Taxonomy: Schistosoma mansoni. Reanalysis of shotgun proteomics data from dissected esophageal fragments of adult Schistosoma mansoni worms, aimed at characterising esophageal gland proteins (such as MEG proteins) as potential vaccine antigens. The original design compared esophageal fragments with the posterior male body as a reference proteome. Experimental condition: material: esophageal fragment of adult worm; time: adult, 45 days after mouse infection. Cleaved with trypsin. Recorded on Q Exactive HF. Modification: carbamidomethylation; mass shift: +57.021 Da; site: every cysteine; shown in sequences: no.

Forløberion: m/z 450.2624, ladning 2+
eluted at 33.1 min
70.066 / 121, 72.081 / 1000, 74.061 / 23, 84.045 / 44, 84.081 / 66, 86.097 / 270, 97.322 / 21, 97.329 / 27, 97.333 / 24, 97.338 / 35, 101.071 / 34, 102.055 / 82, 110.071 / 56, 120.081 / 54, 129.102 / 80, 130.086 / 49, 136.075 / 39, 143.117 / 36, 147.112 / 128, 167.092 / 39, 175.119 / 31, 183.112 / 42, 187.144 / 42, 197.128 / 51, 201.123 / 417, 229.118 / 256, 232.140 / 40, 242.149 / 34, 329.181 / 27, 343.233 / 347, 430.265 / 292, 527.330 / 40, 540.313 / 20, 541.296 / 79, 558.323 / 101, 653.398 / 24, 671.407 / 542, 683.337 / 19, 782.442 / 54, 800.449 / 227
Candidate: VELQSPVK 99%
PTMs: none | Molecular formula: C40H70N10O13 | Calculated monoisotopic mass: 898.5124 Da | Share of listed intensity explained: 88% | Measured neutral mass: 898.510 Da
Matched peaks: 147.112: y1 | 343.233: y3 | 430.265: y4 | 558.323: y5 | 671.407: y6 | 800.449: y7 | 229.118: b2 | 129.102: y1-18 | 130.086: y1-17 | 540.313: y5-18 | 541.296: y5-17 | 653.398: y6-18 | 782.442: y7-18 | 201.123: a2 | 197.128: internal-PV | 242.149: internal-LQ | 329.181: internal-LQS | 70.066: Imm-P | 72.081: Imm-V | 84.045: Imm-E-18 | 84.081: Imm-K-17 | 86.097: Imm-L/I | 101.071: Imm-Q | 102.055: Imm-E